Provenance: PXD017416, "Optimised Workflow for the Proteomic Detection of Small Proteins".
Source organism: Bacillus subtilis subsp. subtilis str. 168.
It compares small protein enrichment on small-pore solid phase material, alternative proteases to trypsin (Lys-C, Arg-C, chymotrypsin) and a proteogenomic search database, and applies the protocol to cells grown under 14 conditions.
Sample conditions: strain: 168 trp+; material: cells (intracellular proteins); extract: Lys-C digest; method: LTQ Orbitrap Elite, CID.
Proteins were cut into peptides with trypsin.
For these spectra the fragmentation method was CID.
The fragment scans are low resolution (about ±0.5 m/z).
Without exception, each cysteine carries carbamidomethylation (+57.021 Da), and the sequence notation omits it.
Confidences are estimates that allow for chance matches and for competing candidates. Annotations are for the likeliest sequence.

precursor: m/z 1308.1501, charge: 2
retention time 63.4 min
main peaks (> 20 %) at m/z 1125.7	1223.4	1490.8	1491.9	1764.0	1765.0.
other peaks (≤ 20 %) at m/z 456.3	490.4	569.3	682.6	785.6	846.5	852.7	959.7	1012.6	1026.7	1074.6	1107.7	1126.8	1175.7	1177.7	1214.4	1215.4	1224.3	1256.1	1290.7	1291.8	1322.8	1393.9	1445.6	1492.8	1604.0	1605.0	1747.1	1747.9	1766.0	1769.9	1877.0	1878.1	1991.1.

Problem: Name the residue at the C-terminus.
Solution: Arginine [R].

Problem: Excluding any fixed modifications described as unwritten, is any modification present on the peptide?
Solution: Negative.

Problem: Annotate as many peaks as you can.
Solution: 490.4 [y(4)]; 846.5 [y(7) +QID]; 959.7 [y(8) +I]; 1074.6 [y(9) +D]; 1175.7 [y(10) +T]; 1322.8 [y(11) +F]; 1393.9 [y(12) +A]; 1490.8 [y(13) +P]; 1604.0 [y(14) +I]; 1764.0 [y(15) +C]; 1877.0 [y(16) +I]; 1223.4 [y(22)++]; 852.7 [b(9)]; 1012.6 [b(10) +C]; 1125.7 [b(11) +I]; 1214.4 [y(22)-H2O++]; 1107.7 [b(11)-H2O]; 1126.8 [b(11) M+1]; 1491.9 [y(13) M+1]; 1605.0 [y(14) M+1]; 1765.0 [y(15) M+1]; 1878.1 [y(16) M+1]

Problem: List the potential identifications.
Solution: VAPSGVDLICIPAFTDIQIDGEER (very strong, 99%)